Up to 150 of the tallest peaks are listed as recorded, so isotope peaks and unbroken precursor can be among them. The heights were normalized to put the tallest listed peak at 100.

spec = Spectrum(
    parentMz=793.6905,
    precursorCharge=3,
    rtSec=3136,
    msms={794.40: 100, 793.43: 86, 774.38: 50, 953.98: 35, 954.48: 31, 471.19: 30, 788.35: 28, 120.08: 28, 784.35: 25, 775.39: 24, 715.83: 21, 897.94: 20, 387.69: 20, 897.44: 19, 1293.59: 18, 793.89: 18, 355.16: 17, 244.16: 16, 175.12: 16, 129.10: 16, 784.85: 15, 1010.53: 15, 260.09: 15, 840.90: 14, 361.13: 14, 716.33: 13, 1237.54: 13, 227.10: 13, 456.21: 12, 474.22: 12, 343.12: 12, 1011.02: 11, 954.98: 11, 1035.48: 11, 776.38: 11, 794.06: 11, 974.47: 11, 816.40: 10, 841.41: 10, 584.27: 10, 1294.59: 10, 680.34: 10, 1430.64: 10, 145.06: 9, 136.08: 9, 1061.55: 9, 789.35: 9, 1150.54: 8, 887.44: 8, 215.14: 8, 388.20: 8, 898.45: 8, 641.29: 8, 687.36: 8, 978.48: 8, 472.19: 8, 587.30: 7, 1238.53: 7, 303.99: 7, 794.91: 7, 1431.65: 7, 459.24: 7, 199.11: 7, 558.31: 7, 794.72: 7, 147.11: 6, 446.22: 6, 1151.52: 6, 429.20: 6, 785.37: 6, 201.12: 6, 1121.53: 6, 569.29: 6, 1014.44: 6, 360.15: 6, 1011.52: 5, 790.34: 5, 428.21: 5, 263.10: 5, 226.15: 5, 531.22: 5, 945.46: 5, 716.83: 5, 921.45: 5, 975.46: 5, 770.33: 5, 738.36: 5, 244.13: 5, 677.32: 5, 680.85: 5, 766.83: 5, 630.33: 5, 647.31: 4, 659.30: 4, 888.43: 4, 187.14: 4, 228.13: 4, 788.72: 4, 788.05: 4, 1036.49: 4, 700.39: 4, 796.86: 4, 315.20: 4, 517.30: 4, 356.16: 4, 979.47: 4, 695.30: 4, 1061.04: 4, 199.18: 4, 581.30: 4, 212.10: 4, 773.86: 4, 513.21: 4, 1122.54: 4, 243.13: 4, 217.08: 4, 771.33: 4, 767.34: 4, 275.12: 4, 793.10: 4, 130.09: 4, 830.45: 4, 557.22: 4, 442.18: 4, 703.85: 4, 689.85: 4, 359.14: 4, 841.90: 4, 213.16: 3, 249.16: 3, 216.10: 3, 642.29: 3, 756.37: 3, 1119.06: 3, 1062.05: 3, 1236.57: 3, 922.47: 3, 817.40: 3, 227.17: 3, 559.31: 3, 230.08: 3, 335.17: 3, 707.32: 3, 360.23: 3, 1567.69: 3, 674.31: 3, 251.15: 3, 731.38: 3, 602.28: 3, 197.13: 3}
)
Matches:
#1 EPFDLGEPEQSN[+0.9840]GGFPC[+57.0215]TTAPK 95%
Mods: deamidation on N12 and carbamidomethylation on C17
Elemental formula: C103H151N25O38S
Theoretical neutral mass: 2378.0373 Da
Cleavages seen: 15 of 21
Protein match: Endophilin-A2 (SH3GL1, Q99961)
Protein positions: 261-282
Protein's organism: Homo sapiens
Residues whose order the peaks leave open: E1-P2, F3-L5, P8-E9, S11-N12
Interpreted peaks:
| m/z | ion |
|---|---|
| 120.08 | immonium F |
| 129.10 | y1-H2O+ |
| 130.09 | y1-NH3+ |
| 147.11 | y1+ |
| 199.11 | a2+ |
| 226.15 | y2-H2O+ |
| 227.10 | b2+ |
| 230.08 | internal N[+0.9840]GG |
| 244.16 | y2+ |
| 260.09 | internal SN[+0.9840]G |
| 315.20 | y3+ |
| 355.16 | internal PEQ |
| 356.16 | internal PEQ M+1 |
| 359.14 | internal PC[+57.0215]T |
| 360.15 | internal PFD |
| 387.69 | y7++ |
| 388.20 | y7++ M+1 |
| 471.19 | b4-H2O+ |
| 472.19 | b4-H2O+ M+1 |
| 517.30 | y5+ |
| 531.22 | internal PC[+57.0215]TTA |
| 557.22 | internal PEQSN[+0.9840] |
| 584.27 | b5-H2O+ |
| 602.28 | b5+ |
| 641.29 | b6-H2O+ |
| 642.29 | b6-H2O+ M+1 |
| 659.30 | b6+ |
| 674.31 | y13-H2O++ |
| 677.32 | y6+ |
| 756.37 | y7-H2O+ |
| 770.33 | b7-H2O+ |
| 771.33 | b7-H2O+ M+1 |
| 774.38 | y7+ |
| 775.39 | y7+ M+1 |
| 788.35 | b7+ |
| 789.35 | b7+ M+1 |
| 921.45 | y8+ |
| 978.48 | y9+ |
| 1014.44 | b9+ |
| 1035.48 | y10+ |
| 1036.49 | y10+ M+1 |
| 1237.54 | y12+ |

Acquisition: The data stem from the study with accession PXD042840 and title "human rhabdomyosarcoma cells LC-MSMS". Organism: Homo sapiens. Proteolysis was carried out with trypsin. Setup: Q Exactive HF, HCD.